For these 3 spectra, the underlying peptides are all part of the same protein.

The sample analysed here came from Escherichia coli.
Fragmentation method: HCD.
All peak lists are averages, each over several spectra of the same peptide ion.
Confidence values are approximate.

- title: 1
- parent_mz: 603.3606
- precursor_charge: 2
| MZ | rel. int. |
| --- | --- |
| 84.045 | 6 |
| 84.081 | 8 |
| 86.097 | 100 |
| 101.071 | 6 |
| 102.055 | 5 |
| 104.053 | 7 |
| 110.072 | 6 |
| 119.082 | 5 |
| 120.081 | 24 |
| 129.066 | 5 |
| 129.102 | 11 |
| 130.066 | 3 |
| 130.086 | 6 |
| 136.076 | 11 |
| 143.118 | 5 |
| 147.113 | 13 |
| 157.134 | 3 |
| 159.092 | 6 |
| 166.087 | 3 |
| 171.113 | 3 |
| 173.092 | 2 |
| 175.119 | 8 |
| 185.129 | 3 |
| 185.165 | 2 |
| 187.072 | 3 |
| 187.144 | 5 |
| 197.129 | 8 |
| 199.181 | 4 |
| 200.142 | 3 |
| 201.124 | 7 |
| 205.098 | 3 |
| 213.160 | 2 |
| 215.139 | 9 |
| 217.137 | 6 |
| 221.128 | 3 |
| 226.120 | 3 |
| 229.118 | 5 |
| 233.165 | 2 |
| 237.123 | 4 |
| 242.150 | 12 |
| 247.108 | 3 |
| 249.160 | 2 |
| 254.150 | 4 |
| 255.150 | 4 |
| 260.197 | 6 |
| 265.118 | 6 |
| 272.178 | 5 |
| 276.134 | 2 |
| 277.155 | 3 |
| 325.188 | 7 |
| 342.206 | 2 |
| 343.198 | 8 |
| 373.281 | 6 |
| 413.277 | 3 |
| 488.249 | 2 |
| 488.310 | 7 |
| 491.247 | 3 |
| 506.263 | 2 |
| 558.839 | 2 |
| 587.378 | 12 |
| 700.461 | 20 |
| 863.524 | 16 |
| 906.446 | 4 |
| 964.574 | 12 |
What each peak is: 84.08 immonium K-NH3; 86.10 immonium L/I; 101.07 a2; 120.08 immonium F; 129.07 b2; 129.10 y1-H2O; 130.09 y1-NH3; 143.12 internal GL-CO; 147.11 y1; 171.11 internal GL; 185.17 internal LV-CO; 187.14 internal LT-CO; 197.13 internal LT-H2O; 201.12 internal DL-CO; 213.16 internal LV; 215.14 internal LT; 229.12 internal DL; 237.12 internal TF(+15.99)-CO; 242.15 b3; 247.11 internal TF(+15.99)-H2O; 249.16 internal F(+15.99)L-CO; 260.20 y2; 265.12 internal TF(+15.99); 277.16 internal F(+15.99)L; 325.19 b4-H2O; 342.21 internal DLI; 343.20 b4; 373.28 y3; 488.25 b5-H2O; 488.31 y4; 491.25 internal F(+15.99)LVD; 506.26 b5; 558.84 y10-H2O++; 587.38 y5; 700.46 y6; 863.52 y7; 964.57 y8
Possible sequences:
#1 AGLTF(+15.99)LVDLIK (prob. 99%)

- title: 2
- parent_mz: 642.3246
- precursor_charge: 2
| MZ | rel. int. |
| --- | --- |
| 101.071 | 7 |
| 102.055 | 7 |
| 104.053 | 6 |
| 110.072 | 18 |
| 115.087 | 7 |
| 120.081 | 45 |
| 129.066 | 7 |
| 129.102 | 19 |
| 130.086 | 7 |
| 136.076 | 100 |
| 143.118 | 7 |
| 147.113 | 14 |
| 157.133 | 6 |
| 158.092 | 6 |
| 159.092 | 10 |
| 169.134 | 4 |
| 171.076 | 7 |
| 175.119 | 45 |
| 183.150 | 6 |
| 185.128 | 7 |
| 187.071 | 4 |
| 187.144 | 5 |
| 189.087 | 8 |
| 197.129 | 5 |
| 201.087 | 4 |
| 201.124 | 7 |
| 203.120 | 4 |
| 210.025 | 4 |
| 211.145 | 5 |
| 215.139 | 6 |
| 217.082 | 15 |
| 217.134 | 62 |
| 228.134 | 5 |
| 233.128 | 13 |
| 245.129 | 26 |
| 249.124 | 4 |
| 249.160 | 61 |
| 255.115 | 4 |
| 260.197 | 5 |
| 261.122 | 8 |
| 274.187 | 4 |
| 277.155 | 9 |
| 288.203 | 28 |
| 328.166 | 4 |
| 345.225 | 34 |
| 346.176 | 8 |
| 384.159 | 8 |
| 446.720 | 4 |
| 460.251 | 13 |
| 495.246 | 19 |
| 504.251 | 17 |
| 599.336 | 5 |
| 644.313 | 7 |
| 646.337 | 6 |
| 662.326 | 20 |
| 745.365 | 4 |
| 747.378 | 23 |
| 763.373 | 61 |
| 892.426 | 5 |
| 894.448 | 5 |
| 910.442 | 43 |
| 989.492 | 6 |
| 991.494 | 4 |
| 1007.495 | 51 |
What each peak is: 120.08 immonium F; 136.08 immonium Y; 158.09 y1-NH3; 159.09 immonium W; 175.12 y1; 187.07 internal DA; 217.13 internal PF-CO; 233.13 internal YP-CO; 245.13 internal PF; 249.12 internal FT; 249.16 a2; 261.12 internal YP; 274.19 y2; 277.16 b2; 328.17 internal PFT-H2O; 345.23 y3; 346.18 internal PFT; 446.72 y7-H2O++; 460.25 y4; 495.25 y8-H2O++; 504.25 y8++; 644.31 y5-H2O; 662.33 y5; 745.37 y6-H2O; 763.37 y6; 892.43 y7-H2O; 910.44 y7; 989.49 y8-H2O; 1007.50 y8
Possible sequences:
#1 LYPFTW(+15.99)DAVR (prob. 99%)

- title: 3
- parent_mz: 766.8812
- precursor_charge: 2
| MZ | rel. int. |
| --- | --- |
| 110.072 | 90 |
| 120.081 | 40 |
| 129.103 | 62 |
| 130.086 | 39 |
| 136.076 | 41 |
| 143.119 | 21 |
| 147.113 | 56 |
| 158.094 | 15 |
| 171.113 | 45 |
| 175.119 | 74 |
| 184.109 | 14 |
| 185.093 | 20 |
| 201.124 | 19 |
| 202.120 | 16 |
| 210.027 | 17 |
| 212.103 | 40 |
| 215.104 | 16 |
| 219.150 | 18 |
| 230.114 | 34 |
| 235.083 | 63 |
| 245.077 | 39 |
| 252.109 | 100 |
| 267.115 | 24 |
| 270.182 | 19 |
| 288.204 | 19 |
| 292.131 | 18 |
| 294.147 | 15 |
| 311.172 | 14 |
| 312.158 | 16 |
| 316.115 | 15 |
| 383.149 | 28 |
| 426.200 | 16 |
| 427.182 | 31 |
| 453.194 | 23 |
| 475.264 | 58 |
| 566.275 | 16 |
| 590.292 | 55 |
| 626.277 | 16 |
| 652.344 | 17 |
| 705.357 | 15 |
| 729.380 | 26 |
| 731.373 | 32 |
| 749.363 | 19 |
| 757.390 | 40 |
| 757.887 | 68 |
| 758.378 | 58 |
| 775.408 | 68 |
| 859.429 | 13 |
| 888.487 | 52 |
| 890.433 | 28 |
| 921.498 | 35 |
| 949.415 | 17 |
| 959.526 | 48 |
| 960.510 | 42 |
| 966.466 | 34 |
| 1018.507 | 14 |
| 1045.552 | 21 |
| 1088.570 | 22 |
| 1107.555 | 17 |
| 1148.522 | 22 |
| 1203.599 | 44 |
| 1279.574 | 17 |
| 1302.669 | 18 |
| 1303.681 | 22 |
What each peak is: 158.09 y1-NH3; 175.12 y1; 202.12 a2; 212.10 b2-H2O; 230.11 b2; 311.17 b3-H2O; 312.16 b3-NH3; 316.12 internal DEA; 426.20 b4-H2O; 427.18 b4-NH3; 475.26 y4; 590.29 y5; 626.28 b6-H2O; 652.34 y11++; 729.38 a7; 757.39 b7; 757.89 parent-H2O++; 758.38 parent-NH3++; 960.51 y8; 1303.68 y11
Possible sequences:
#1 QTVDEALK(+58.01)DAQTR (prob. 99%)

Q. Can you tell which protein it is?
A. Maltose/maltodextrin-binding periplasmic protein (malE, P0AEX9).

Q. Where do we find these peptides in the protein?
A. LYPFTWDAVR (115-124), AGLTFLVDLIK (216-226), QTVDEALKDAQTR (381-393).

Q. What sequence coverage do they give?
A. The peptides include 34 of the 396 residues of the protein (9%).